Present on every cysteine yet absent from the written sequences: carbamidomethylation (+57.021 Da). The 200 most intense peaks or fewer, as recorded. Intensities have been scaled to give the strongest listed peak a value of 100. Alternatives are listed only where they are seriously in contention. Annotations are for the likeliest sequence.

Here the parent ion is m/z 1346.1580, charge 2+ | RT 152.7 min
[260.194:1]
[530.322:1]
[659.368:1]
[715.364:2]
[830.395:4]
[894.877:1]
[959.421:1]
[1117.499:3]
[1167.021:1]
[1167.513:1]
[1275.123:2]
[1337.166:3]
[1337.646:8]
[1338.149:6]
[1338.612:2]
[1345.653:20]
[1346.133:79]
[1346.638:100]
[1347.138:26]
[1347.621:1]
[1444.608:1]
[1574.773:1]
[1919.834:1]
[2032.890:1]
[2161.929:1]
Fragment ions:
y2+ 260.194
y5+ 530.322
y6+ 659.368
b7+ 715.364
b8+ 830.395
b17-H2O++ 894.877
b9+ 959.421
b11+ 1117.499
b22++ 1167.021
b22++ isotope 1167.513
precursor-H2O++ 1337.166
precursor-NH3++ 1337.646
precursor-NH3++ isotope 1338.149
y14+ 1574.773
b18+ 1919.834
b19+ 2032.890
b20+ 2161.929
Peptide call: RGSLSVDDEGTPTECTTLIENGVLK
Posterior probability: 0.90
Precursor mass error: -2.0 ppm; Backbone bonds with an ion: 9 of 24; Protein: Protease involved in Microcin B17 maturation and in sensitivity to the DNA gyrase inhibitor LetD (tldD, Q88PB0); Neutral mass: 2690.301 Da; Residues whose order the peaks leave open: R1-D7, G10-T11, P12-L18, N21-G22, L24-K25

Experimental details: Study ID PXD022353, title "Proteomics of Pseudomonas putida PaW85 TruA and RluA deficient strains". Taxon: Pseudomonas putida KT2440. Conditions of this sample: strain: PaW85 (KT2440 isogenic); material: whole cells; genotype: wild type; medium: M9 glucose + casamino acids; time: mid-log phase. Proteolytic enzyme: trypsin. Which instrument? LTQ Orbitrap XL.